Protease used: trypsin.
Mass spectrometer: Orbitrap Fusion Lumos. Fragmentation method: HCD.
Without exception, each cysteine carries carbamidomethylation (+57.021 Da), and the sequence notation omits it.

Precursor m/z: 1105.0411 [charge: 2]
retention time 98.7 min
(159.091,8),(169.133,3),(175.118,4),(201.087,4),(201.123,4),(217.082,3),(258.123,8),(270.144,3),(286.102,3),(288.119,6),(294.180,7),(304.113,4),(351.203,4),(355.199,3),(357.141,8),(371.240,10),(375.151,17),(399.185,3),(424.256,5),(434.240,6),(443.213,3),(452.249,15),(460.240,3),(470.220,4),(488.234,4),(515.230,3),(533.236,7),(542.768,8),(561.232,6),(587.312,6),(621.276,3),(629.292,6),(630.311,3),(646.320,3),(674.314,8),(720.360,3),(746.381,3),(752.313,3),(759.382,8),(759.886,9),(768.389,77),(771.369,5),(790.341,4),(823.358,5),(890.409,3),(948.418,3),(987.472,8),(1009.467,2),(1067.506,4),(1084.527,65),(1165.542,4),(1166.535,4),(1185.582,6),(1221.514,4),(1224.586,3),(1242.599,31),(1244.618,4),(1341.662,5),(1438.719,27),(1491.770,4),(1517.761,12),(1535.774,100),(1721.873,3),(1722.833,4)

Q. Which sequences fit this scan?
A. ISSEAWPPVGTPPSSESEPVR (secure)

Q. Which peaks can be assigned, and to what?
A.
- 175.118: y1
- 371.240: y3
- 587.312: y5
- 890.409: y8
- 987.472: y9
- 1084.527: y10
- 542.768: y10++
- 1185.582: y11
- 1242.599: y12
- 1341.662: y13
- 1438.719: y14
- 1535.774: y15
- 768.389: y15++
- 1721.873: y16
- 201.123: b2
- 488.234: b5
- 674.314: b6
- 771.369: b7
- 1067.506: y10-NH3
- 1224.586: y12-H2O
- 1517.761: y15-H2O
- 759.382: y15-H2O++
- 759.886: y15-NH3++
- 270.144: b3-H2O
- 399.185: b4-H2O
- 470.220: b5-H2O
- 460.240: a5
- 646.320: a6
- 201.087: int(EA)
- 217.082: int(SE)
- 258.123: int(AW)
- 286.102: int(SSE-H2O)
- 288.119: int(SEA)
- 294.180: int(PPV)
- 304.113: int(SSE)
- 351.203: int(PPVG)
- 355.199: int(PVGT)
- 375.151: int(SSEA)
- 452.249: int(PPVGT)
- 159.091: Imm-W

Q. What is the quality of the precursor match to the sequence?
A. theoretical_mz=1105.0422; error=-1.0 ppm.

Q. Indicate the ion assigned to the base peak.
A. It is y15 at m/z 1535.774: the last 15 residues (PPVGTPPSSESEPVR), charge 1+.